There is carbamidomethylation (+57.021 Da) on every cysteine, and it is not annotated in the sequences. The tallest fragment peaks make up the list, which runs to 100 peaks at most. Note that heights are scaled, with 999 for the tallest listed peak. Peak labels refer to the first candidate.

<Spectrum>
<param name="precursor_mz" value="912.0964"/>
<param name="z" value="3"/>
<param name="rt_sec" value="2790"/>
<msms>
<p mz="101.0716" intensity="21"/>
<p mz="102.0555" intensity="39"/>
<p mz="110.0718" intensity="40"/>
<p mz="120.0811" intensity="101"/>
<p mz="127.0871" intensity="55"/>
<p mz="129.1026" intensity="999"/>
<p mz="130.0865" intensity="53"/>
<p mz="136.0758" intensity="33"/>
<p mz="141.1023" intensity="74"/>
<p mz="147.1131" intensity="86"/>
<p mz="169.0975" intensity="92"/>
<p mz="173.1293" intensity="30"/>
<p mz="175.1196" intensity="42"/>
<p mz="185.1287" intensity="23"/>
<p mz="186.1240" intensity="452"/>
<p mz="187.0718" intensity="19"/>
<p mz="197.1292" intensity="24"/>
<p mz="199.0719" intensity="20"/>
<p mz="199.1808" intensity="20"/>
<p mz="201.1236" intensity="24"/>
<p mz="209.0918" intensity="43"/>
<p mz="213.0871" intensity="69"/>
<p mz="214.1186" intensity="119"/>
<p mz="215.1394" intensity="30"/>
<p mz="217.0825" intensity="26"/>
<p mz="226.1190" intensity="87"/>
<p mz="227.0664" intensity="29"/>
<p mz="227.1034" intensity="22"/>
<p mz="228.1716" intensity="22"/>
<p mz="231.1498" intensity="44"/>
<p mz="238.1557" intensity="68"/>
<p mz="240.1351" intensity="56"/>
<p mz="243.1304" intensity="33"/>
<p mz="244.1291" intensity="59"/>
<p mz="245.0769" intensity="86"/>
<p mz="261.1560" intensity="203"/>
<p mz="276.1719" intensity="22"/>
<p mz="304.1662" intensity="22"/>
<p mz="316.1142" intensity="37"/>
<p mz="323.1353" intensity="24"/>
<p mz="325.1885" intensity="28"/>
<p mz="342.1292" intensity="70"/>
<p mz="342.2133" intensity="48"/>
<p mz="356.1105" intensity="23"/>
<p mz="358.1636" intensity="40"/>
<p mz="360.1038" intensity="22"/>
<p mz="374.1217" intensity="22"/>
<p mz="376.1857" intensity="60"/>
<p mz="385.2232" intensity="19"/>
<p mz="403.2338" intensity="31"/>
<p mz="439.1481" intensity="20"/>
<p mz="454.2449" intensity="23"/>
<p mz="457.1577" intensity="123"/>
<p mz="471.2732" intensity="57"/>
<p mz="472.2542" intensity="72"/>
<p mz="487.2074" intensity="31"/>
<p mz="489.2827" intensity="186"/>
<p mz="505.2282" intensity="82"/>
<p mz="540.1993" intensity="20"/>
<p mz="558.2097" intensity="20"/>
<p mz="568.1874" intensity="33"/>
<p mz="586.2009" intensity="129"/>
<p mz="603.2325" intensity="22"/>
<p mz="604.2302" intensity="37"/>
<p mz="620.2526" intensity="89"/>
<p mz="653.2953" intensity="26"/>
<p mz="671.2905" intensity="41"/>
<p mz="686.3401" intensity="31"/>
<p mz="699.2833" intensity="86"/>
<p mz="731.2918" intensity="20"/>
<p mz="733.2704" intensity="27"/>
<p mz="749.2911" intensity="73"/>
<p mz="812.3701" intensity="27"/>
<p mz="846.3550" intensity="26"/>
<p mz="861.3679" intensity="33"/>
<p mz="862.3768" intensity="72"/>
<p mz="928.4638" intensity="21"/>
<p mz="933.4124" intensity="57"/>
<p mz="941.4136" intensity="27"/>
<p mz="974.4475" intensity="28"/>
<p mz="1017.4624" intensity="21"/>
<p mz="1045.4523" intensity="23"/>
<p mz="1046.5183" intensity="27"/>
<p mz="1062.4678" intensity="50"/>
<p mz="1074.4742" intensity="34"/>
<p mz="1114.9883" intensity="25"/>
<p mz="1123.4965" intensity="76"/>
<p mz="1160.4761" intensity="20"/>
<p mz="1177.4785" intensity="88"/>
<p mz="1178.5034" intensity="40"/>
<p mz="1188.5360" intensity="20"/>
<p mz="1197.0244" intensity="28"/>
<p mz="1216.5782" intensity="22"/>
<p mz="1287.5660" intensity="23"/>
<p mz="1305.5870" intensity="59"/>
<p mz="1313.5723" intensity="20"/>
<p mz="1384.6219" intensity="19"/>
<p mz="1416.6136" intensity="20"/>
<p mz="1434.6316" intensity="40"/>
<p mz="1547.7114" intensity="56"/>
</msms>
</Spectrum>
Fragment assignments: y1+ +K (147.1131) | y2+ +N (261.1560) | y3+ +D (376.1857) | y4+ +E (505.2282) | y5+ +D (620.2526) | y6+ +E (749.2911) | y7+ +L (862.3768) | y8+ +A (933.4124) | y9+ +E (1062.4678) | y10+ +D (1177.4785) | y11+ +K (1305.5870) | y11++ (653.2953) | y12+ +E (1434.6316) | y13+ +L (1547.7114) | y17++ (1017.4624) | y19++ +PD (1123.4965) | y20++ +F (1197.0244) | b2+ +NV (214.1186) | b3+ +K (342.2133) | b4+ +F (489.2827) | b9+ (1074.4742) | y1-H2O+ (129.1026) | y1-NH3+ (130.0865) | y2-NH3+ (244.1291) | y4-H2O+ (487.2074) | y5-NH3+ (603.2325) | y6-H2O+ (731.2918) | y9-NH3+ (1045.4523) | y10-NH3+ (1160.4761) | y11-H2O+ (1287.5660) | y12-H2O+ (1416.6136) | y19-NH3++ (1114.9883) | y20-NH3++ (1188.5360) | b3-NH3+ (325.1885) | b4-H2O+ (471.2732) | b4-NH3+ (472.2542) | a2+ (186.1240) | AL internal (185.1287) | PD internal (213.0871) | DE-CO internal (217.0825) | DE-H2O internal (227.0664) | VK internal (228.1716) | DE internal (245.0769) | KF internal (276.1719) | DEA internal (316.1142) | PDE internal (342.1292) | EDE-H2O internal (356.1105) | DEI internal (358.1636) | DED internal (360.1038) | EDE internal (374.1217) | PDED internal (457.1577) | PDEDE internal (586.2009) | PDEDEI internal (699.2833) | immonium E (102.0555) | immonium F (120.0811)
Candidate: NVKFPDEDEILEKDEALEDEDNK (almost certain, 99%)
Modifications: none
Molecular formula: C116H180N28O48
Calculated monoisotopic mass: 2733.2505 Da
Precursor error: +6.2 ppm
Backbone bonds with an ion: 18 of 22
Residues the ladder does not order: N1-V2, P5-D6, E7-E9

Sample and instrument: organism=Homo sapiens. Experimental condition: strain: SW480; material: colon carcinoma cells; treatment: KP1537; extract: cytoplasmic fraction; method: shotgun LC-MS/MS, Q Exactive. The protease used was trypsin. Fragmentation technique: HCD.